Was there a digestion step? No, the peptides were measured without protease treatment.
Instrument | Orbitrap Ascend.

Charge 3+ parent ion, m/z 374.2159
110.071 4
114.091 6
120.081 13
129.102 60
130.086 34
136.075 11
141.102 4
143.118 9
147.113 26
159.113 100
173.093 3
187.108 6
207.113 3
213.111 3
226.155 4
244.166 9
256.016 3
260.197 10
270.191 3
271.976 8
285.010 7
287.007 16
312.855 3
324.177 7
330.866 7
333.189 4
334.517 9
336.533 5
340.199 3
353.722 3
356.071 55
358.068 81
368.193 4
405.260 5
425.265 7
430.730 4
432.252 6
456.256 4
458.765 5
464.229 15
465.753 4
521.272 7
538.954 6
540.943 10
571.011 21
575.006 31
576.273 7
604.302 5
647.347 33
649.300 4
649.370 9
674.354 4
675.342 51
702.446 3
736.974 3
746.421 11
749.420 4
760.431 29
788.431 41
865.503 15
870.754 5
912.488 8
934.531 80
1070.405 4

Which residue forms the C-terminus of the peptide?
Lysine (K).

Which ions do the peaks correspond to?
ion	m/z
y_1-H2O	129.102
y_1-NH3	130.086
y_1	147.113
a_2	159.113
b_2	187.108
y_2	260.197
y_8 2+	432.252
y_9-H2O 2+	458.765
a_7	647.347
b_7	675.342
y_9	934.531

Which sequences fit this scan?
1. SVASSRSSVLK | 99%

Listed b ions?
b2 and b7.